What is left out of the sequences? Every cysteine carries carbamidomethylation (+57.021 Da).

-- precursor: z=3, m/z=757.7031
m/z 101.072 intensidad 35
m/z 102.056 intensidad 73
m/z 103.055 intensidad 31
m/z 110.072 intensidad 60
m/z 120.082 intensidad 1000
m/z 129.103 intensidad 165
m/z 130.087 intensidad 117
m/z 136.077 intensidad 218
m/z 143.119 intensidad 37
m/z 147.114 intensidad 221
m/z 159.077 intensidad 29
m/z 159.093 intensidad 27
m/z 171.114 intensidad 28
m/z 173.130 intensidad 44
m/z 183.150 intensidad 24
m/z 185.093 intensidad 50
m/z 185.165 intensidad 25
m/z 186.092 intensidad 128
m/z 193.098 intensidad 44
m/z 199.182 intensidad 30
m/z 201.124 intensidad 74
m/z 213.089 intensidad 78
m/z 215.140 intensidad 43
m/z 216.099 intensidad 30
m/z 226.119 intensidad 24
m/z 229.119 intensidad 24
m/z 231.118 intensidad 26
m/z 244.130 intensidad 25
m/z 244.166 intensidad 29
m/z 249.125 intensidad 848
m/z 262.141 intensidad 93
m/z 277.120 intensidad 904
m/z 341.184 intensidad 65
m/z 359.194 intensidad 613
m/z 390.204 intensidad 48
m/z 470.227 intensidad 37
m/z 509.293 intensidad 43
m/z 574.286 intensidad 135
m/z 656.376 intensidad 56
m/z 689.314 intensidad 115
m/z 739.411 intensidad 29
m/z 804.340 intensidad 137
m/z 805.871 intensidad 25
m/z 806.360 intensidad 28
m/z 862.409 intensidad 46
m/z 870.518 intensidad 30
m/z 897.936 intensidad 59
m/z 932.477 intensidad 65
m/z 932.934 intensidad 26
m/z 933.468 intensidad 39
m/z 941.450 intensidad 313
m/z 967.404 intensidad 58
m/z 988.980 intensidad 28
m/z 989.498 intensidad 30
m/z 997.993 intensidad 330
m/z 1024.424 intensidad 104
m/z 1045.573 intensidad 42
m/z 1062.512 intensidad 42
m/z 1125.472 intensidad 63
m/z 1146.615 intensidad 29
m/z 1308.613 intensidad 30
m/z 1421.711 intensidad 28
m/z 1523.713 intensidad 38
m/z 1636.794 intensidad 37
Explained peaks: 147.11: y1+, 262.14: y2+, 359.19: y3+, 244.13: y4++, 574.29: y5+, 689.31: y6+, 804.34: y7+, 967.40: y8+, 1024.42: y9+, 1125.47: y10+, 805.87: y14++, 862.41: y15++, 897.94: y16++, 941.45: y17++, 997.99: y18++, 1062.51: y19++, 277.12: b2+, 390.20: b3+, 1045.57: b9+, 1146.62: b10+, 129.10: y1-H2O+, 130.09: y1-NH3+, 341.18: y3-H2O+, 470.23: y4-NH3+, 932.93: y17-NH3++, 988.98: y18-H2O++, 249.13: a2+, 159.08: internal SA, 173.13: internal IS-CO, 185.09: internal PD-CO, 201.12: internal IS, 213.09: internal PD, 215.14: internal LT, 216.10: internal SQ, 226.12: internal QP, 229.12: internal DL, 101.07: Imm-Q, 102.06: Imm-E, 120.08: Imm-F, 136.08: Imm-Y
Matches:
- FEISAIRDLTTGYDDSQPDK (confident)
PTMs: none; Formula: C98H151N25O37; Error: +7.6 ppm; Bonds covered: 17 of 19; Order not fixed by the main ion series: R7-L9

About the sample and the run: Sample species: Homo sapiens. Sample details: method: Q Exactive, LC-MS/MS. Protease: trypsin. Dissociation method: HCD.